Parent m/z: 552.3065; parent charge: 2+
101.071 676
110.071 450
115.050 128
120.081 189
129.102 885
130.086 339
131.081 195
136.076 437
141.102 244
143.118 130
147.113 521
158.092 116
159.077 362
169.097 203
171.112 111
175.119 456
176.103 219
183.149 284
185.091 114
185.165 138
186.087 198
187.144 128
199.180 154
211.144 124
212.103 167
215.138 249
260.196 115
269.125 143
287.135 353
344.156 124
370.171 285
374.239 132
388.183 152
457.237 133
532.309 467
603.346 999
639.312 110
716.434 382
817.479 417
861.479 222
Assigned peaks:
101.071: Imm-Q
129.102: y1-H2O
130.086: y1-NH3
131.081: a2
147.113: y1
158.092: internal GQ-CO
159.077: b2
186.087: internal GQ
187.144: internal TI-CO
215.138: internal TI
260.196: y2
269.125: b3-H2O
287.135: b3
344.156: internal AGTN
370.171: b4-H2O
374.239: y3
388.183: b4
532.309: y5
603.346: y6
716.434: y7
817.479: y8
Candidate: TGQTIAGTNIK - firm, 99%
Modifications: none
Chemical formula: C46H82N14O17
Theoretical neutral mass: 1102.5982 Da
Matched intensity: 64%
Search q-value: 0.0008
Residues the ladder does not order: T1-G2, G7-T8

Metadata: Species sampled: Prorocentrum donghaiense. Trypsin digestion, Strata-X C18 desalting, high-pH reversed-phase fractionation into 10 fractions, each analysed twice by nano-LC-MS/MS on a Q Exactive HF, data-dependent top-30 acquisition, label-free. Conditions of this sample: material: cells (field phytoplankton); setting: coastal sea, dinoflagellate bloom area; extract: tryptic peptides, high-pH reversed-phase fraction. Enzyme: trypsin. These are HCD spectra acquired on Q Exactive HF.